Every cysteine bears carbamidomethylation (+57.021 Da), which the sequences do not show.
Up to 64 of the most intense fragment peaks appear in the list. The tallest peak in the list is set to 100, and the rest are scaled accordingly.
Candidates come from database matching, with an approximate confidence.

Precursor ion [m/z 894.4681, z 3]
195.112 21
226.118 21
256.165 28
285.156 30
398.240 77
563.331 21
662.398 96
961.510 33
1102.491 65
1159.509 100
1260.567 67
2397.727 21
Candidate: GIPPQELATSTGTVPRDPSDVPPPPR
Posterior probability: 0.60
Runners-up: none close
Identified fragments: 563.331 is y5+, 662.398 is y6+, 961.510 is y9+

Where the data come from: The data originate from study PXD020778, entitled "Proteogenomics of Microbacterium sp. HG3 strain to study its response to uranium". This one is from Microbacterium sp. Recorded for this sample: strain: HG3. Protease for the digest: trypsin. MS instrument: Q Exactive HF.